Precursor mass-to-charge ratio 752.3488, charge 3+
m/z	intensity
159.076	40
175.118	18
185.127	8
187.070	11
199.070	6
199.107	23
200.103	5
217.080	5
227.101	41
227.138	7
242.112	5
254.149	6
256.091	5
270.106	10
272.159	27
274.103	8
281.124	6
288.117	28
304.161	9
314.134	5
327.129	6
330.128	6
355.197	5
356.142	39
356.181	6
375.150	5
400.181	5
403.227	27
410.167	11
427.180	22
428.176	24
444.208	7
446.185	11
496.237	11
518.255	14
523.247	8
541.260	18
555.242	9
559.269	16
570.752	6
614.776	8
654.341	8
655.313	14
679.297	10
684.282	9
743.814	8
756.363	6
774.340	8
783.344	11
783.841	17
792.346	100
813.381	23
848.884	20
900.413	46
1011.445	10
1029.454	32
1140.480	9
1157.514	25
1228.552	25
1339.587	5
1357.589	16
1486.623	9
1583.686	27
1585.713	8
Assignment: TGESALLPEEAQESGTHDVER
ID confidence: very high
Modifications: none | Formula: C92H147N27O39 | Share of listed intensity explained: 90% | Bonds covered: 19 of 20 | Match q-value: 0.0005
Fragment ions:
159.076 b2
175.118 y1
185.127 internal AL
187.070 internal GE
199.070 internal ES-H2O
199.107 internal PE-CO
200.103 internal AQ
217.080 internal ES
227.101 internal PE
254.149 internal SAL-H2O
256.091 internal GES-H2O
270.106 b3-H2O
272.159 internal SAL
274.103 internal GES
288.117 b3
304.161 y2
330.128 internal EEA
356.142 internal PEE
375.150 b4
403.227 y3
427.180 internal PEEA
428.176 b5-H2O
446.185 b5
518.255 y4
541.260 b6-H2O
555.242 internal PEEAQ
559.269 b6
570.752 y10-NH3^2
614.776 y11^2
654.341 b7-H2O
655.313 y5
679.297 y12^2
684.282 internal PEEAQE
743.814 y13^2
756.363 y6
783.344 y14-H2O^2
783.841 y14-NH3^2
792.346 y14^2
813.381 y7
848.884 y15^2
900.413 y8
1011.445 y9-H2O
1029.454 y9
1140.480 y10-NH3
1157.514 y10
1228.552 y11
1339.587 y12-H2O
1357.589 y12
1486.623 y13
1583.686 y14

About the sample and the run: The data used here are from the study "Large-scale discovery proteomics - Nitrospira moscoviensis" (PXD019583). Derived from Nitrospira moscoviensis. The sample: run type: fraction series; strain: M-1; genome: NZ_CP011801.1; material: cells; medium: NOB mineral salts medium with nitrite; setting: membrane bioreactor, steady state; extract: soluble protein fraction, high pH reversed-phase fractionated; fraction: high pH fraction 1. The protease used was trypsin. Data were collected on Q Exactive.